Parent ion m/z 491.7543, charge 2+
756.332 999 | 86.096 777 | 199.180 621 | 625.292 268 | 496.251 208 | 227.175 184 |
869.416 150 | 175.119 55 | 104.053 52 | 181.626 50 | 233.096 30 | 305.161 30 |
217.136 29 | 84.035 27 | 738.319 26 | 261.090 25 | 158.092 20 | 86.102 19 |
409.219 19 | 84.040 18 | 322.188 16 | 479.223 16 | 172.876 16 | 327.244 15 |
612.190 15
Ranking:
1) IIMESSFR: 99%
Modified residues: none
Chemical formula: C43H71N11O13S
Calculated monoisotopic mass: 981.4954 Da
Mass error: -1.3 ppm
Cleavages seen: 7 of 7
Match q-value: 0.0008
Precursor neutral mass: 981.494 Da
Stretches of unproven order: none
Annotated peaks: 175.119 y1, 322.188 y2, 409.219 y3, 496.251 y4, 625.292 y5, 756.332 y6, 869.416 y7, 227.175 b2, 158.092 y1-NH3, 305.161 y2-NH3, 479.223 y4-NH3, 738.319 y6-H2O, 199.180 a2, 233.096 internal ME-CO, 261.090 internal ME, 86.096 Imm-L/I, 104.053 Imm-M

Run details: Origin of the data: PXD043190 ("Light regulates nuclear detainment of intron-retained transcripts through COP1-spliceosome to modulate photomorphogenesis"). The specimen is from Arabidopsis thaliana. Proteolysis: trypsin. For these measurements the instrument was Orbitrap Fusion and fragmentation was done by HCD.